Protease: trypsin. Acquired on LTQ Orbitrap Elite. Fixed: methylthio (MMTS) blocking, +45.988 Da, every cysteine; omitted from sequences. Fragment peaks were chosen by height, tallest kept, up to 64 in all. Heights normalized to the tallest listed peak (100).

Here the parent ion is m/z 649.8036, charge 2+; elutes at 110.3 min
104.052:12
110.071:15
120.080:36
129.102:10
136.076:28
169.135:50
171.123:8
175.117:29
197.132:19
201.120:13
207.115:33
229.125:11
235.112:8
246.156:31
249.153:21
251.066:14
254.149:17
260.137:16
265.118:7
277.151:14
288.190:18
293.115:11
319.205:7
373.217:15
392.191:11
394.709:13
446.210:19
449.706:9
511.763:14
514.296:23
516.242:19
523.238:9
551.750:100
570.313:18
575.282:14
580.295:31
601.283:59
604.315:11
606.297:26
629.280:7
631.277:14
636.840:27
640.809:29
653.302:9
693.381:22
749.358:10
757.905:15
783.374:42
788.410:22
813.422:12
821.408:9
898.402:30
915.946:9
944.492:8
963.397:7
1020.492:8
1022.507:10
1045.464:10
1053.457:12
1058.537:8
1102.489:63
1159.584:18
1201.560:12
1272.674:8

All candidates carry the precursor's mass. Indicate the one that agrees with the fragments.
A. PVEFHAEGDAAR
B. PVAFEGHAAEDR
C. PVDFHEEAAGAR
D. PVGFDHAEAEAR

PVGFDHAEAEAR (D). A count of matched b and y ions gives 8 for A, 6 for B, 8 for C and 18 for D.

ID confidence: very likely
Peak identities: {"immonium H": 110.071, "immonium F": 120.080, "a(2)+": 169.135, "y(1)+": 175.117, "b(2)+": 197.132, "y(2)-NH3+": 229.125, "y(2)+": 246.156, "b(3)+": 254.149, "y(7)++": 392.191, "y(8)++": 449.706, "b(5)+": 516.242, "y(9)++": 523.238, "y(10)++": 551.750, "y(5)+": 575.282, "y(11)++": 601.283, "y(6)-NH3+": 629.280, "parent-H2O++": 640.809, "b(6)+": 653.302, "y(7)+": 783.374, "y(8)+": 898.402, "y(9)+": 1045.464, "b(10)+": 1053.457, "y(10)+": 1102.489, "y(11)+": 1201.560}